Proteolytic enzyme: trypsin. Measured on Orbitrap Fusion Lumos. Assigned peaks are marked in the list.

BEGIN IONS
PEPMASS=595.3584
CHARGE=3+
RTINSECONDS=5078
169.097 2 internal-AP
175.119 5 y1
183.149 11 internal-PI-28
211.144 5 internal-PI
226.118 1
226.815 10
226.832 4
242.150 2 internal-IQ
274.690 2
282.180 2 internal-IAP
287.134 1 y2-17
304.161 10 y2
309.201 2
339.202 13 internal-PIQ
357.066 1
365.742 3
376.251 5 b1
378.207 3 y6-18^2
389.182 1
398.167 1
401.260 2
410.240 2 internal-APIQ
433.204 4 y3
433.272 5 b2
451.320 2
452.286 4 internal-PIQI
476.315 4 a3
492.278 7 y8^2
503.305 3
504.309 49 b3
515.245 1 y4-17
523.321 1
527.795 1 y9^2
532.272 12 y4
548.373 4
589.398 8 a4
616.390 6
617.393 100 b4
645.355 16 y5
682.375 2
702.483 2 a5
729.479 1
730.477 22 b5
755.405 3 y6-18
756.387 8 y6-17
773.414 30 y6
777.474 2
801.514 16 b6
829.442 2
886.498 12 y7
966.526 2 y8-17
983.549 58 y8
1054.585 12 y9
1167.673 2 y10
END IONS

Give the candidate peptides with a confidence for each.
(tmtpro)-AGALIAPIQIVEER (confident, 99%)

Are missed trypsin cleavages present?
Zero missed sites.

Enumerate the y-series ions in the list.
y1, y2, y3, y4, y5, y6, y7, y8, y9 and y10.

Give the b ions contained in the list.
b1, b2, b3, b4, b5 and b6.